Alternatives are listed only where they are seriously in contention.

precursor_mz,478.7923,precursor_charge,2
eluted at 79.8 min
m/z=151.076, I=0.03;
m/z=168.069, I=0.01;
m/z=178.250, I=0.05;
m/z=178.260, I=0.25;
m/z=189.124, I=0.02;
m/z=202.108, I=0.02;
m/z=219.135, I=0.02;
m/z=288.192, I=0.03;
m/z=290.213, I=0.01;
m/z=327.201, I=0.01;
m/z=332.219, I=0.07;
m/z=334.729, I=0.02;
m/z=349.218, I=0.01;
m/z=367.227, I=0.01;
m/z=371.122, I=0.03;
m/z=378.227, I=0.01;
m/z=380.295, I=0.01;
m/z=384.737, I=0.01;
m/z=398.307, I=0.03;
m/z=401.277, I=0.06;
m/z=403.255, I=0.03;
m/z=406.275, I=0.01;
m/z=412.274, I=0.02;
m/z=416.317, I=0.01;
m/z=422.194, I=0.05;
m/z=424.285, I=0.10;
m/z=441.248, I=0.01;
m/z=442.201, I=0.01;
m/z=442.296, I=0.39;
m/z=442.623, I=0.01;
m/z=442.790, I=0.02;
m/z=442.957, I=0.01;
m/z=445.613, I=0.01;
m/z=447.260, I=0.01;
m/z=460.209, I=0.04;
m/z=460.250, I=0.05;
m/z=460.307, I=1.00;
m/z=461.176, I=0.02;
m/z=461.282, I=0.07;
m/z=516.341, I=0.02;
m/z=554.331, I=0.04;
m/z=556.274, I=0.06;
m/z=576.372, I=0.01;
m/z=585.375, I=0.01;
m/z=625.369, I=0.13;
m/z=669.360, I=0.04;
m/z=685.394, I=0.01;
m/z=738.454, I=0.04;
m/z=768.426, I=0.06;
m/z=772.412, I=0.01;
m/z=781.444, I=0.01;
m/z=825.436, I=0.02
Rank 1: AQLQLALSL (confidence 70%); or LVNNALLSI (confidence 20%)
The fragments do not clearly separate these candidates.
Observed mass: 955.570 Da
Marked peaks, assuming the first: 219.135: y2+, 332.219: y3+, 403.255: y4+, 516.341: y5+, 441.248: b4+, 554.331: b5+, 625.369: b6+, 738.454: b7+
Further peaks fit a co-eluting peptide: NLNDVLVGL (2+), giving 189.124: y2+, 288.192: y3+, 401.277: y4+, 556.274: b5+, 669.360: b6+, 768.426: b7+

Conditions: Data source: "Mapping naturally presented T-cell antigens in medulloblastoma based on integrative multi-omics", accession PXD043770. Sample species: Homo sapiens. Keep in mind that nobody digested this sample with a protease before measuring it. The spectra come from Orbitrap Fusion Lumos, and fragmentation was by CID.